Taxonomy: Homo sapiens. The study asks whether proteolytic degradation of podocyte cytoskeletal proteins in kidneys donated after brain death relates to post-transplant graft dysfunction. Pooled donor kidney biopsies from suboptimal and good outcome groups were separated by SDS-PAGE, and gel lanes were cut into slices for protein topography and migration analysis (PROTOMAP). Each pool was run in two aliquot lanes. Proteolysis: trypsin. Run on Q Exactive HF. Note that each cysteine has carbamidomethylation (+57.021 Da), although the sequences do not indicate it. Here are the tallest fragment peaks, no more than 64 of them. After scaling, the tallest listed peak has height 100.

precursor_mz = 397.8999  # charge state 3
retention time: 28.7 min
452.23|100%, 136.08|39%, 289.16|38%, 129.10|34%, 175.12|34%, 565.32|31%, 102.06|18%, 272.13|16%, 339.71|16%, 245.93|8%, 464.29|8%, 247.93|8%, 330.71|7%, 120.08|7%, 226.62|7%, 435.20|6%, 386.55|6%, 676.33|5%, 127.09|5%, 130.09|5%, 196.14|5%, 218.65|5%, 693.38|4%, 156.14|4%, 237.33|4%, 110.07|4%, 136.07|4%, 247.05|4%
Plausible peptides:
1. KKLEQLYNR [0.99]
PTMs: none; Elemental formula: C53H90N16O15; Theoretical neutral mass: 1190.6772 Da; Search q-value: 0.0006; Protein: DCN1-like protein 1 (DCUN1D1, Q96GG9); Taxon: Homo sapiens; Precursor neutral mass: 1190.678 Da
Assigned peaks: y3 452.23, Y immonium 136.08, y2 289.16, b2++ 129.10, y1 175.12, y4 565.32, E immonium 102.06, y2-NH3 272.13, y3++ 226.62, y3-NH3 435.20